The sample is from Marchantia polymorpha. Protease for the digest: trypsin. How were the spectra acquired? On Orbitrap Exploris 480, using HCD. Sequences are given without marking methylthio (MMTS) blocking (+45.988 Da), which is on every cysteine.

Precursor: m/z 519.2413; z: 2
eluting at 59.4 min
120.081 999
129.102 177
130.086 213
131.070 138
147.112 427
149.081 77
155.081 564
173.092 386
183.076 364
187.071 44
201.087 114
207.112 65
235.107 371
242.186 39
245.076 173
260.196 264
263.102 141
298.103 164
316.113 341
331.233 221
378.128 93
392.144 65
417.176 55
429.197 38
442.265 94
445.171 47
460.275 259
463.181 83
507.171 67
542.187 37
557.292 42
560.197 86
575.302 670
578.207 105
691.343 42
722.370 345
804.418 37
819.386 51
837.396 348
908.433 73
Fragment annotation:
- imm. F, 120.081
- y1-18, 129.102
- y1-17, 130.086
- y1, 147.112
- a2, 173.092
- b2-18, 183.076
- AD internal, 187.071
- b2, 201.087
- DF-28 internal, 235.107
- y2-18, 242.186
- DE internal, 245.076
- y2, 260.196
- DF internal, 263.102
- b3-18, 298.103
- b3, 316.113
- y3, 331.233
- DFD internal, 378.128
- FDE internal, 392.144
- DEAL internal, 429.197
- y4-18, 442.265
- b4-18, 445.171
- y4, 460.275
- b4, 463.181
- DFDE internal, 507.171
- y5-18, 557.292
- b5-18, 560.197
- y5, 575.302
- b5, 578.207
- y6, 722.370
- y7-18, 819.386
- y7, 837.396
- y8, 908.433
First choice: EADFDEALK
Confidence in the match: 99%
Alternatives: none found
Explained intensity: 87% | Backbone bonds with an ion: 8 of 8 | From protein: RNA cytidine acetyltransferase (AXG93_4324s1040, A0A176VZV0) | Organism: Marchantia polymorpha | Measured neutral mass: 1036.468 Da